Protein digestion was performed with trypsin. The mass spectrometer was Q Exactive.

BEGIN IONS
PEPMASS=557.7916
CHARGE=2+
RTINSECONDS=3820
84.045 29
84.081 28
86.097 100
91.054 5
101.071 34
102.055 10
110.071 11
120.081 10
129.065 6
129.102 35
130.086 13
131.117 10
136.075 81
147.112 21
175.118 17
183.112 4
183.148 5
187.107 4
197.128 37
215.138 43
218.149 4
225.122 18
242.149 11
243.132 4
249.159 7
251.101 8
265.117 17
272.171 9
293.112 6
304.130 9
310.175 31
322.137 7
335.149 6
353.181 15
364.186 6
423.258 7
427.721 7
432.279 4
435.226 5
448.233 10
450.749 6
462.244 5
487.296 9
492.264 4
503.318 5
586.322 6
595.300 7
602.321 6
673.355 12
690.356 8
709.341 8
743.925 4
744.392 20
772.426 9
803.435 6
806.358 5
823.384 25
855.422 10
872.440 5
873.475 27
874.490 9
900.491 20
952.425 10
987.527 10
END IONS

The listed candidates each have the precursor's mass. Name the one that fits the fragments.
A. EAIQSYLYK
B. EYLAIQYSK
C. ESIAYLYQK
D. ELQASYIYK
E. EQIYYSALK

ELQASYIYK, candidate D.

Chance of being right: 0.99
Identified fragments: 147.112 = y1, 310.175 = y2, 423.258 = y3, 586.322 = y4, 673.355 = y5, 744.392 = y6, 243.132 = b2, 129.102 = y1-H2O, 130.086 = y1-NH3, 364.186 = y6-NH3 2+, 855.422 = y7-NH3, 427.721 = y7-H2O 2+, 225.122 = b2-H2O, 353.181 = b3-H2O, 102.055 = a1, 215.138 = a2, 242.149 = int LQ, 251.101 = int SY, 304.130 = int ASY-H2O, 322.137 = int ASY, 84.045 = immonium E-H2O, 84.081 = immonium K-NH3, 86.097 = immonium L/I, 101.071 = immonium Q, 136.075 = immonium Y